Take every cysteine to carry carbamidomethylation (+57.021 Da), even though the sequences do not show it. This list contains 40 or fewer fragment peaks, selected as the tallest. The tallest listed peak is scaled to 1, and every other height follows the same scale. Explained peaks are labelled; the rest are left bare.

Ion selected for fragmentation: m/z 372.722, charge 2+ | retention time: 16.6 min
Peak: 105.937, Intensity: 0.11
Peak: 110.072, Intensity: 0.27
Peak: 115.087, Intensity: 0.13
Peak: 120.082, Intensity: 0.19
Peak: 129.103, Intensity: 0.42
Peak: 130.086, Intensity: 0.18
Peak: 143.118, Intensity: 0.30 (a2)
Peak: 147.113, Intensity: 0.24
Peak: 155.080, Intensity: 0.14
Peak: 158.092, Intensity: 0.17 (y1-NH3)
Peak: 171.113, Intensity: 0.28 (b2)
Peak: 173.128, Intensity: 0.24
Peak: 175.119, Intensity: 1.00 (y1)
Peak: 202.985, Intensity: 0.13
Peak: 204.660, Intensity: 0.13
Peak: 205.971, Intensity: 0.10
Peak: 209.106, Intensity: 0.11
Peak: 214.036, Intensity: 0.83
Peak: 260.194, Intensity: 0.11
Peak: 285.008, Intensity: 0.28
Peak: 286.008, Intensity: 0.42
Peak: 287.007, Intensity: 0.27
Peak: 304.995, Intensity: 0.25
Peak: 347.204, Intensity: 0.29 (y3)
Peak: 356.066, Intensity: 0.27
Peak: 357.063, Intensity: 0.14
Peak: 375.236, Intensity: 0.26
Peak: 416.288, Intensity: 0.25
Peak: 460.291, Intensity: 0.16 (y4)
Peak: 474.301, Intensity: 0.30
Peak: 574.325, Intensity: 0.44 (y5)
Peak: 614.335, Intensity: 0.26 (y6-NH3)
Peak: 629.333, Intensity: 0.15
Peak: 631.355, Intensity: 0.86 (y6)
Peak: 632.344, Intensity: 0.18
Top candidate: LGNLTAR
Reliability: 99%
PTMs: none
Calculated monoisotopic mass: 743.4290 Da
Explained intensity: 38%
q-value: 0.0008
Order not fixed by the main ion series: T5-A6

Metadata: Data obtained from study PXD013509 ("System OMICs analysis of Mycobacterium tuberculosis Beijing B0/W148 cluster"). The sample was obtained from Mycobacterium tuberculosis. Recorded for this sample: material: cells; medium: Middlebrook 7H9 with OADC; extract: whole-cell lysate, in-gel trypsin digest. The peptides come from proteins digested with trypsin. Spectrometer: Q Exactive.